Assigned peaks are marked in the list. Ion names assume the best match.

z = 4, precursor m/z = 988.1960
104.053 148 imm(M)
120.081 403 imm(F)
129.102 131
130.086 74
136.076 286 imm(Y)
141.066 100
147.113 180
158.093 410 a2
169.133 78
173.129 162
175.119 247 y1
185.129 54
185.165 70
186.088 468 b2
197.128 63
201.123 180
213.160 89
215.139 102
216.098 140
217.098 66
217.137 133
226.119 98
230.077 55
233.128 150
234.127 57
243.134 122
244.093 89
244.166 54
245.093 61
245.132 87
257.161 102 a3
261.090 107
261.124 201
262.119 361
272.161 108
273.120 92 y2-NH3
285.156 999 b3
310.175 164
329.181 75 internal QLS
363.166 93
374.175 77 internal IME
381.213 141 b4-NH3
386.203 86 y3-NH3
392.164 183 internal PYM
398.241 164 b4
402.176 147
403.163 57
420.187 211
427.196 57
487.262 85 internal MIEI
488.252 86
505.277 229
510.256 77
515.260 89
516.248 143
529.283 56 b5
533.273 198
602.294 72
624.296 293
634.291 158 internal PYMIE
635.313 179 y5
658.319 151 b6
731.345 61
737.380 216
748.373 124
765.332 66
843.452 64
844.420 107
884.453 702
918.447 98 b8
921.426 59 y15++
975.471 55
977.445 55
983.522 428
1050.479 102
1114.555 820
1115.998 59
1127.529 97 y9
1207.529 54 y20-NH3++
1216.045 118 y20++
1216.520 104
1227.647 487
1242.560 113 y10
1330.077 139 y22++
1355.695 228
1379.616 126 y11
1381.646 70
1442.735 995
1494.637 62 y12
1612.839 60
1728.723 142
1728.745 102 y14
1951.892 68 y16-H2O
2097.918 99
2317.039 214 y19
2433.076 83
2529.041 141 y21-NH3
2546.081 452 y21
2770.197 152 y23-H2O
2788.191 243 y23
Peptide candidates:
1) NAVIMEPYMIEIDNSMEQLSFDHDESYLTMLDR [0.99]
PTMs: none
Elemental formula: C170H261N41O59S4
Protein match: Putative adenine deaminase YerA (yerA, O34909)
Residues: 408-440
Organism: Bacillus subtilis
Stretches of unproven order: N1-A2, P7-Y8, M9-I10, S15-Q18, S20-F21, E25-L28, T29-D32

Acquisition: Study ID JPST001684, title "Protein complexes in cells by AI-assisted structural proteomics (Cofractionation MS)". Organism: Bacillus subtilis subsp. subtilis str. 168. Sample conditions: strain: 168. The digestion used trypsin. Tandem mass spectra were obtained on Q Exactive.